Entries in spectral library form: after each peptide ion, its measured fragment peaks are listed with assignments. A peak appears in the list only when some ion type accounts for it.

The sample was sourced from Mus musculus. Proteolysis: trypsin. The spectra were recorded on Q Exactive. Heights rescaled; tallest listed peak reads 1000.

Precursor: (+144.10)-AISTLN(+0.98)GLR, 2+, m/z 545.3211
mz[145.108] = 262 "tag ion"
mz[158.092] = 97 "y1-NH3"
mz[175.119] = 369 "y1"
mz[188.150] = 157 "a1"
mz[216.146] = 349 "b1"
mz[271.176] = 37 "y2-NH3"
mz[301.235] = 68 "a2"
mz[328.198] = 51 "y3-NH3"
mz[329.230] = 160 "b2"
mz[345.224] = 1000 "y3"
mz[388.268] = 32 "a3"
mz[398.252] = 107 "b3-H2O"
mz[416.262] = 83 "b3"
mz[442.241] = 43 "y4-H2O"
mz[443.223] = 87 "y4-NH3"
mz[460.251] = 297 "y4"
mz[499.300] = 131 "b4-H2O"
mz[517.311] = 68 "b4"
mz[536.319] = 33 "p-H2O^2+"
mz[556.310] = 30 "y5-NH3"
mz[573.336] = 71 "y5"
mz[612.385] = 50 "b5-H2O"
mz[674.383] = 95 "y6"
mz[745.422] = 108 "b6"
mz[761.415] = 350 "y7"
mz[802.446] = 59 "b7"
mz[874.499] = 262 "y8"
Reliability: 0.99

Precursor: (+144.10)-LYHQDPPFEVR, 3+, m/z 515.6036
mz[101.071] = 142 "imm. Q"
mz[102.055] = 105 "imm. E"
mz[110.071] = 589 "imm. H"
mz[120.081] = 102 "imm. F"
mz[136.076] = 188 "imm. Y"
mz[145.108] = 284 "tag ion"
mz[158.092] = 166 "y1-NH3"
mz[175.119] = 701 "y1"
mz[230.198] = 99 "a1"
mz[258.193] = 202 "b1"
mz[274.187] = 350 "y2"
mz[279.661] = 136 "b3^2+"
mz[324.179] = 135 "y5^2+"
mz[343.691] = 145 "b4^2+"
mz[372.705] = 120 "y6^2+"
mz[374.170] = 106 "int PFE"
mz[381.151] = 91 "int HQD"
mz[392.691] = 186 "b5-NH3^2+"
mz[401.204] = 496 "b5^2+"
mz[421.257] = 209 "b2"
mz[471.222] = 102 "int PPFE"
mz[530.322] = 221 "a3"
mz[550.298] = 172 "y4"
mz[558.316] = 165 "b3"
mz[647.351] = 646 "y5"
mz[727.380] = 95 "y6-NH3"
mz[744.404] = 1000 "y6"
mz[773.405] = 545 "a5"
mz[801.403] = 95 "b5"
Reliability: 0.99

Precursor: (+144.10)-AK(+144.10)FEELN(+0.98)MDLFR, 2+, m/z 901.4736
mz[120.081] = 223 "imm. F"
mz[145.108] = 479 "tag ion"
mz[158.092] = 101 "y1-NH3"
mz[175.119] = 555 "y1"
mz[216.147] = 116 "b1"
mz[247.075] = 72 "int N(+0.98)M"
mz[305.160] = 243 "y2-NH3"
mz[360.158] = 70 "int LN(+0.98)M"
mz[362.102] = 94 "int N(+0.98)MD"
mz[435.271] = 927 "y3"
mz[460.348] = 82 "a2"
mz[488.344] = 170 "b2"
mz[503.792] = 77 "b6^2+"
mz[561.305] = 148 "b7^2+"
mz[607.418] = 109 "a3"
mz[635.413] = 139 "b3"
mz[681.339] = 1000 "y5"
mz[684.339] = 107 "b9^2+"
mz[764.453] = 234 "b4"
mz[796.366] = 306 "y6"
mz[865.501] = 76 "a5"
mz[893.495] = 326 "b5"
mz[1006.577] = 106 "b6"
mz[1121.607] = 241 "b7"
mz[1167.525] = 66 "y9"
mz[1367.667] = 83 "b9"
Reliability: 0.99

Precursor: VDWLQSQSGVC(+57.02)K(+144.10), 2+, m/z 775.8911
mz[101.071] = 38 "imm. Q"
mz[145.108] = 131 "tag ion"
mz[159.092] = 1000 "imm. W"
mz[187.108] = 45 "a2"
mz[198.087] = 24 "int QS-H2O"
mz[215.103] = 63 "b2"
mz[216.098] = 51 "int QS"
mz[242.150] = 54 "int LQ"
mz[272.175] = 110 "int WL-CO"
mz[274.118] = 63 "int DW-CO"
mz[291.214] = 392 "y1"
mz[300.171] = 47 "int WL"
mz[302.113] = 124 "int DW"
mz[383.170] = 40 "b3-H2O"
mz[401.181] = 169 "b3"
mz[415.197] = 42 "int DWL"
mz[434.221] = 25 "y2-NH3"
mz[451.245] = 460 "y2"
mz[550.316] = 94 "y3"
mz[607.335] = 177 "y4"
mz[694.368] = 296 "y5"
mz[804.417] = 28 "y6-H2O"
mz[805.402] = 85 "y6-NH3"
mz[822.424] = 29 "y6"
mz[891.447] = 45 "y7-H2O"
mz[909.459] = 257 "y7"
mz[1019.506] = 38 "y8-H2O"
mz[1020.492] = 145 "y8-NH3"
mz[1037.514] = 101 "y8"
mz[1150.595] = 36 "y9"
Reliability: 0.99